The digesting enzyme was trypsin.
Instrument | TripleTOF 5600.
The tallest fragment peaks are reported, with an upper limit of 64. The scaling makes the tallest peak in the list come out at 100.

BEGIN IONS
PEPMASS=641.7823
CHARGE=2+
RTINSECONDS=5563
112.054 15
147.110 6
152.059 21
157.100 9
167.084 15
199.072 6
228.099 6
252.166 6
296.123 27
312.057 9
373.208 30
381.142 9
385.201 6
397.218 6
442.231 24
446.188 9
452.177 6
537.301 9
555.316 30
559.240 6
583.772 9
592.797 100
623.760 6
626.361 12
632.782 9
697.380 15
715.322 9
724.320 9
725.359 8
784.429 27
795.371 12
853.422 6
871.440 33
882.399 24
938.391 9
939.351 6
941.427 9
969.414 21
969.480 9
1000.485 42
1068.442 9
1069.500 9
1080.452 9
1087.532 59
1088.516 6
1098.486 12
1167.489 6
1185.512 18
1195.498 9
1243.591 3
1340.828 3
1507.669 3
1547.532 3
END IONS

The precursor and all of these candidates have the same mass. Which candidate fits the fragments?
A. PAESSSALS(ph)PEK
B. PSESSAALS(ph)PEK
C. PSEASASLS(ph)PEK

PSESSAALS(ph)PEK (B). Series b and y, matched ions: 5 for A, 9 for B and 5 for C.

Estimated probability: 0.99
Fragment matches:
147.11 y1
157.10 a2
167.08 b2-H2O
296.12 b3-H2O
373.21 y3
442.23 y4-H3PO4
555.32 y5-H3PO4
559.24 b6
592.80 prec-H3PO4(2+)
626.36 y6-H3PO4
632.78 prec-H2O(2+)
697.38 y7-H3PO4
724.32 y6
725.36 b8-H2O
784.43 y8-H3PO4
795.37 y7
871.44 y9-H3PO4
882.40 y8
969.41 y9
1000.49 y10-H3PO4
1080.45 y10-H2O
1087.53 y11-H3PO4
1098.49 y10
1167.49 y11-H2O
1185.51 y11